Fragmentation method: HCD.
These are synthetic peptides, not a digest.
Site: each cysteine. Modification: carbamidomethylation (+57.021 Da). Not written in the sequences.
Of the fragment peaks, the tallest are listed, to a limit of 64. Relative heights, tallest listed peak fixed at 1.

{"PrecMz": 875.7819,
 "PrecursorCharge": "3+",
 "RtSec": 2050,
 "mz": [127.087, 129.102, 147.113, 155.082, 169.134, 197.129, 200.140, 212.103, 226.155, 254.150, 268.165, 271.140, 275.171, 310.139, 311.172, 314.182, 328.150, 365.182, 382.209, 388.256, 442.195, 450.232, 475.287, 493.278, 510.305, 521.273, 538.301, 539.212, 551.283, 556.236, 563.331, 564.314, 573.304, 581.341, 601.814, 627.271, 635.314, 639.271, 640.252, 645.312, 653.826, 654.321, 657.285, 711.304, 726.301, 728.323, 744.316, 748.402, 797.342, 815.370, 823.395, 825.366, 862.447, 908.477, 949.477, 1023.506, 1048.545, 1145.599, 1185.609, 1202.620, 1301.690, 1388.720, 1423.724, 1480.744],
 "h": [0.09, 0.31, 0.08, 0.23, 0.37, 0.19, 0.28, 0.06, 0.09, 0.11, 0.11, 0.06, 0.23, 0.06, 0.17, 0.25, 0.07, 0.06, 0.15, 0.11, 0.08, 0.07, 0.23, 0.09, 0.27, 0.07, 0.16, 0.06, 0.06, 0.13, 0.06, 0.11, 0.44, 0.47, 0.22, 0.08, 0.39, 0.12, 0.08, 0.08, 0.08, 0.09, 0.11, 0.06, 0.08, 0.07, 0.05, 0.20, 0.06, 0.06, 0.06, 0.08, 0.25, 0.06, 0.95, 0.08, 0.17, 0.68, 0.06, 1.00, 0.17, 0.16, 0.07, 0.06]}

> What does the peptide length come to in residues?
26 residues.

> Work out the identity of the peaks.
| m/z | ion |
|---|---|
| 127.087 | int. GP-CO |
| 129.102 | y1-H2O |
| 147.113 | y1 |
| 155.082 | int. GP |
| 169.134 | int. PV-CO |
| 197.129 | int. PV |
| 200.140 | b2 |
| 212.103 | int. NP |
| 254.150 | int. VGP |
| 268.165 | int. PVA |
| 275.171 | y3 |
| 310.139 | int. PTE-H2O |
| 311.172 | int. NPV |
| 314.182 | b3 |
| 328.150 | int. PTE |
| 382.209 | int. NPVA |
| 388.256 | y4 |
| 442.195 | int. PTEN |
| 475.287 | y5 |
| 493.278 | b5-NH3 |
| 510.305 | b5 |
| 556.236 | int. PTENN |
| 563.331 | b6-H2O |
| 564.314 | b6-NH3 |
| 573.304 | y11++ |
| 581.341 | b6 |
| 601.814 | y12++ |
| 635.314 | y6 |
| 653.826 | b13-H2O++ |
| 654.321 | b13-NH3++ |
| 657.285 | int. PTENNT |
| 748.402 | y7 |
| 862.447 | y8 |
| 908.477 | b9 |
| 949.477 | y9 |
| 1048.545 | y10 |
| 1145.599 | y11 |
| 1202.620 | y12 |
| 1301.690 | y13 |
| 1388.720 | y14 |
| 1423.724 | b14 |
| 1480.744 | b15 |

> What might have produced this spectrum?
#1 AKNPVAPTENNTSVGPVSNLCSLGAK | 99%

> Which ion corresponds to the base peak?
The signal at m/z 1202.620 is annotated y12: the last 12 residues (GPVSNLCSLGAK), charge 1+.